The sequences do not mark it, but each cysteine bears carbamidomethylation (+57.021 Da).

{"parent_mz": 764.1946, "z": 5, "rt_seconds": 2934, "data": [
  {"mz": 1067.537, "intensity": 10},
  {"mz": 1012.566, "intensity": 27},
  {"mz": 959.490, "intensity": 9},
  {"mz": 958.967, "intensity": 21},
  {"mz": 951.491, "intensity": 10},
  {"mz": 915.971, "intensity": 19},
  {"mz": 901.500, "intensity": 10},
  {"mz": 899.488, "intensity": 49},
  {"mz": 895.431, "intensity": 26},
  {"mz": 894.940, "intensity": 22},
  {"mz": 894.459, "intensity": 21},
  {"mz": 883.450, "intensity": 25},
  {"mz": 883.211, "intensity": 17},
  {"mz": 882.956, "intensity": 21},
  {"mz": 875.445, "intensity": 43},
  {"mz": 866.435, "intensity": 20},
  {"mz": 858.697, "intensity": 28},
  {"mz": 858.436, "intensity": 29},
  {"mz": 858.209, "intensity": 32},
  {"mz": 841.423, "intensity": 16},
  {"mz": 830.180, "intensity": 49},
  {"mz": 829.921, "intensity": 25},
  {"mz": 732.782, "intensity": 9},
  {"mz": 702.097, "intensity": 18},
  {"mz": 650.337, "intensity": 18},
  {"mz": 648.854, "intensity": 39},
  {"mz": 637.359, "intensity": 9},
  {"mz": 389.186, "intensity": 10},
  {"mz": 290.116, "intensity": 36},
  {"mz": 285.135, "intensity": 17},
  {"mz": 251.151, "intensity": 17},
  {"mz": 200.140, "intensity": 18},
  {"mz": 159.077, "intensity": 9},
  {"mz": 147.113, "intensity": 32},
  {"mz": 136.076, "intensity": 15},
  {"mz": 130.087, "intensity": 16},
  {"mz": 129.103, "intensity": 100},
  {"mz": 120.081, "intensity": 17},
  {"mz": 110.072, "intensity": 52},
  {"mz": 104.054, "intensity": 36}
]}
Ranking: {"TGMVIHQVEAKPSVYFIKFDDDFHIYVYDLVK": "90%"}
Molecular formula: C181H266N40O49S; Matched intensity: 56%; Cleavages seen: 11 of 31; Precursor neutral mass: 3815.937 Da
Assigned peaks: 147.113 y1 +K, 637.359 y5, 899.488 y7 +YV, 1012.566 y8 +I, 648.854 y10++ +FH, 894.940 y14++, 958.967 y15++ +K, 159.077 b2 +TG, 290.116 b3 +M, 389.186 b4 +V, 894.459 b16++, 129.103 y1-H2O, 130.087 y1-NH3, 200.140 int AK, 251.151 int IH, 285.135 int FH, 104.054 Imm-M, 110.072 Imm-H, 120.081 Imm-F, 136.076 Imm-Y

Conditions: Biological source: Homo sapiens. The digestion used trypsin. Precursors were fragmented using HCD.